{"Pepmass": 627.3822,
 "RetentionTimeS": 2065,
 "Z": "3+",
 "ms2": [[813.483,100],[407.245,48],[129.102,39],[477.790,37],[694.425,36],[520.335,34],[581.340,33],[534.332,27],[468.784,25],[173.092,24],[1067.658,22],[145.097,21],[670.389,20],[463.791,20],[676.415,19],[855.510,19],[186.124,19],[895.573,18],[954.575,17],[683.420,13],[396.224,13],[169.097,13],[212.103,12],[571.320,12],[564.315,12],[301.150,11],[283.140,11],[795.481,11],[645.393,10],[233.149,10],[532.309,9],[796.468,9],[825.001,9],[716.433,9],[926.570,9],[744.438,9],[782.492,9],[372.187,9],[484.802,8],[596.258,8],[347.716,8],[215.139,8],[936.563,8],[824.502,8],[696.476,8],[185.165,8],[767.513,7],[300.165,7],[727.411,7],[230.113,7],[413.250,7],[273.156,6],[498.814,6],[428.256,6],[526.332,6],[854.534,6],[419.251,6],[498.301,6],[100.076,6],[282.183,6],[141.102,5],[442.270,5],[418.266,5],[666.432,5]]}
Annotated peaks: {"int. PA-CO": 141.102, "a2": 145.097, "int. PA": 169.097, "b2": 173.092, "int. GK": 186.124, "b3-H2O": 212.103, "y2-H2O": 215.139, "b3": 230.113, "y2": 233.149, "a4": 273.156, "int. IPA": 282.183, "b4-H2O": 283.140, "int. NGK": 300.165, "b4": 301.150, "b5": 372.187, "int. PALN": 396.224, "y8 2+": 407.245, "int. LNGK": 413.250, "y4": 418.266, "b10-H2O 2+": 419.251, "b10 2+": 428.256, "y9 2+": 463.791, "b11-H2O 2+": 468.784, "b11 2+": 477.790, "y5": 532.309, "b12 2+": 534.332, "b7": 571.320, "int. PALNGK": 581.340, "y6": 645.393, "b8": 670.389, "y7": 716.433, "b9": 727.411, "y8": 813.483, "b18 2+": 824.502, "b18 2+ 13C": 825.001, "y18 2+": 854.534, "b10": 855.510, "y9": 926.570, "b11-H2O": 936.563, "b11": 954.575, "b12": 1067.658}
Match: ATGAAKAVGKVIPALNGKLT
Reliability: 99%
PTMs: none | Formula: C84H150N24O24 | Calculated monoisotopic mass: 1879.1255 Da | Precursor mass error: -0.4 ppm | Intensity explained: 70% | Bond coverage: 15 of 19 | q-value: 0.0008 | Protein: Glyceraldehyde-3-phosphate dehydrogenase (LOC103516640, A0A1S4EKC4) | Protein positions: 207-226 | Taxon: Diaphorina citri | Neutral mass: 1879.125 Da | Order taken from the database: A1-T2, K6-A7, G17-K18, L19-T20

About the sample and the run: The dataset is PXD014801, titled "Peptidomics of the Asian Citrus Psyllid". Species of origin: Diaphorina citri. Was there a digestion step? No, the peptides were measured without protease treatment. MS instrument: Orbitrap Fusion Lumos.